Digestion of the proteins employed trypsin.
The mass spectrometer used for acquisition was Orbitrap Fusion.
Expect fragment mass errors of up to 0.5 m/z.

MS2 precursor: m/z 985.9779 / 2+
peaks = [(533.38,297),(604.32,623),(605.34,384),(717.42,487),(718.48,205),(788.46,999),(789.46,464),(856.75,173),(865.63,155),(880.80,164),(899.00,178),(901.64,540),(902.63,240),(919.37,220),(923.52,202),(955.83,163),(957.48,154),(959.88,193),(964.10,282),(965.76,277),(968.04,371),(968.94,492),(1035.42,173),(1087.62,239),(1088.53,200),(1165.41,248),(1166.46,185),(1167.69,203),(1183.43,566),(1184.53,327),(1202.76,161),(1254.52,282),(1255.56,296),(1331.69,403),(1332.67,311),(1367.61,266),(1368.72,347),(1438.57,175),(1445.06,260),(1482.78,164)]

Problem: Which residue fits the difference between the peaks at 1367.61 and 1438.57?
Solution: A difference of 70.96 is observed; it matches alanine (A), residue mass 71.04.

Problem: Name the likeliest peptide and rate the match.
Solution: FSEYIEDWIAIANNASK
How sure: confident, 99%

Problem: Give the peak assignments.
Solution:
y5 533.38
y6 604.32
y7 717.42
y7+i 718.48
y8 788.46
y8+i 789.46
y9 901.64
y9+i 902.63
y10 1087.62
y10+i 1088.53
b9-H2O 1165.41
b9-H2O+i 1166.46
b9 1183.43
b9+i 1184.53
y11 1202.76
b10 1254.52
y12 1331.69
y12+i 1332.67
b11 1367.61
b12 1438.57

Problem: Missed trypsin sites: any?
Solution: Zero missed sites.

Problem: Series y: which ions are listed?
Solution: y5, y6, y7, y8, y9, y10, y11 and y12.

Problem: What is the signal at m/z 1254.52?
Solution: For m/z 1254.52, the assignment is b10: the first 10 residues (FSEYIEDWIA), charge 1+.